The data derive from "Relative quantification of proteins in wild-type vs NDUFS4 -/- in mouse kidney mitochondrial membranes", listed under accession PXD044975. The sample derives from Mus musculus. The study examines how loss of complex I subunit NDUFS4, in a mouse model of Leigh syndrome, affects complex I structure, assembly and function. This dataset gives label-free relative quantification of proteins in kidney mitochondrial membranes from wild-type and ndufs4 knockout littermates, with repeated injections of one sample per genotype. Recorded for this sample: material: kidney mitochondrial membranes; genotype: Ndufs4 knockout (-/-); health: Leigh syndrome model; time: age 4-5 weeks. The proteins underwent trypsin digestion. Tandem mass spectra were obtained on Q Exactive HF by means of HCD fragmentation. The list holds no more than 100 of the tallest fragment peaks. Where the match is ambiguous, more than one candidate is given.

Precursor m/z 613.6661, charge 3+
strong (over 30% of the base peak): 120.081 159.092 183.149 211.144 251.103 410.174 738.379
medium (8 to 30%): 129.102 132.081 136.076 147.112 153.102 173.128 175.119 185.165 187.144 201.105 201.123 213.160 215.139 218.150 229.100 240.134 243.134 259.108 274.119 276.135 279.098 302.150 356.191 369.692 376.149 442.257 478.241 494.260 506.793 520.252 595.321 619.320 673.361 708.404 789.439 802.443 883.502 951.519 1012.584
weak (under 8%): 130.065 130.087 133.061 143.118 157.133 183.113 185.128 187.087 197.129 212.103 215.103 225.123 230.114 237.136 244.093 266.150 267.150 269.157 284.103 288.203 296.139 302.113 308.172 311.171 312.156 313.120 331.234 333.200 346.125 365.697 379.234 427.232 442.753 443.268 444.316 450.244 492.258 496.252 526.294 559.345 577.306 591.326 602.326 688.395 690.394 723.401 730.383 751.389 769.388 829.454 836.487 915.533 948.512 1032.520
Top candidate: TGHTVVLVDQTEDILAK
Match confidence: highly likely
Calculated monoisotopic mass: 1837.9785 Da
Precursor mass error: -1.1 ppm
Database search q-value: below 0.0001
Source protein: Hydroxyacyl-coenzyme A dehydrogenase, mitochondrial (Hadh, Q61425)
Neutral mass: 1837.976 Da
Order not shown by the fragments: T1-H3, T4-V5, D9-Q10, T11-E12
Labelled peaks: 147.112 y1; 218.150 y2; 331.234 y3; 444.316 y4; 559.345 y5; 789.439 y7; 1032.520 y9; 296.139 b3; 496.252 b5; 595.321 b6; 708.404 b7; 129.102 y1-H2O; 130.087 y1-NH3; 201.123 y2-NH3; 450.244 y8-H2O 2+; 478.241 b5-H2O; 577.306 b6-H2O; 690.394 b7-H2O